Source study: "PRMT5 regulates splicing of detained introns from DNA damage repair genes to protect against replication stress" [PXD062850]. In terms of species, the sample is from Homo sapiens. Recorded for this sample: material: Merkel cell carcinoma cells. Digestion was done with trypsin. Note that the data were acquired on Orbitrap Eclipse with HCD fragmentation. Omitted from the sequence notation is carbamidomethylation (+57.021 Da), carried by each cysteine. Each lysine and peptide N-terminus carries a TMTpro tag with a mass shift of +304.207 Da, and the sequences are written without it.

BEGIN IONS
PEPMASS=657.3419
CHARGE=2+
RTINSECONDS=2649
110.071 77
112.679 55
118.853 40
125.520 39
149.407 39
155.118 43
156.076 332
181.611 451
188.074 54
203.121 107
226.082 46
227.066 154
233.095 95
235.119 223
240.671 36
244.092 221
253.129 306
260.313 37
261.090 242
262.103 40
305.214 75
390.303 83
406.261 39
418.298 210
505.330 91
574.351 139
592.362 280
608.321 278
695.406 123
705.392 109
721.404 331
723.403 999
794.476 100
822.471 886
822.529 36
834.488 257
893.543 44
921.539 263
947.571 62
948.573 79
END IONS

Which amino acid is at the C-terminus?
Asparagine, N.

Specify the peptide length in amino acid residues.
The peptide has 9 residues.

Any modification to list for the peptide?
None.

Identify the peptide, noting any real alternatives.
ISSMVVMEN 99%

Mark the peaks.
m/z 233.10: internal ME-28
m/z 244.09: y(2)-18
m/z 261.09: internal ME
m/z 262.10: y(2)
m/z 305.21: cleaved tag
m/z 390.30: a(1)
m/z 418.30: b(1)
m/z 505.33: b(2)
m/z 574.35: b(3)-18
m/z 592.36: b(3)
m/z 695.41: a(4)
m/z 705.39: b(4)-18
m/z 723.40: b(4)
m/z 794.48: a(5)
m/z 822.47: b(5)
m/z 893.54: a(6)
m/z 921.54: b(6)

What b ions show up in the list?
b1, b2, b3, b4, b5 and b6.

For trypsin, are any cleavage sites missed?
No, none.